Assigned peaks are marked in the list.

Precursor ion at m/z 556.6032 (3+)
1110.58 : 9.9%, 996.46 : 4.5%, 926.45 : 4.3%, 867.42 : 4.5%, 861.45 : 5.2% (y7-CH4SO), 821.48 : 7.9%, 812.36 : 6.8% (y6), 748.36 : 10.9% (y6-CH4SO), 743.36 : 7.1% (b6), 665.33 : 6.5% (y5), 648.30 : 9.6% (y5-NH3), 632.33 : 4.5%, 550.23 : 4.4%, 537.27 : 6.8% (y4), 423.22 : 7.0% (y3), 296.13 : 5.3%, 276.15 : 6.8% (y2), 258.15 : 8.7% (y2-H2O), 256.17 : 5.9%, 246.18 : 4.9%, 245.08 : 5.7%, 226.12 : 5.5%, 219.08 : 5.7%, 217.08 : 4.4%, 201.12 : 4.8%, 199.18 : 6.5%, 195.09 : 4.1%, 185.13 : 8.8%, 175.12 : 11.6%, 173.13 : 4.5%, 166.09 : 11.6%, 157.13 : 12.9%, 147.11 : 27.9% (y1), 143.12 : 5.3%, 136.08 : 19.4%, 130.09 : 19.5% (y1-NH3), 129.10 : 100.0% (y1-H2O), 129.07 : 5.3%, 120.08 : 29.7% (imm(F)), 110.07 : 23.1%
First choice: LKDEEQLM[Oxidation]QNFEK
Chance of being right: 0.99
Modifications: oxidation on M8 | Elemental formula: C71H114N18O26S | Theoretical neutral mass: 1666.7872 Da | Backbone bonds with an ion: 7 of 12 | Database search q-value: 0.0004 | Precursor neutral mass: 1666.788 Da

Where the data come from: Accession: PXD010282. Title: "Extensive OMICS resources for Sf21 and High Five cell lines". The study's record names Spodoptera frugiperda and Trichoplusia ni. Sample details: strain: Sf21; material: cells; extract: tryptic peptides, high pH reversed-phase prefractionated; method: MaxQuant Andromeda peak list, HCD FTMS. Proteins were proteolysed with trypsin. Multiply charged fragments may be listed at their singly charged m/z, since the data were charge-deconvoluted.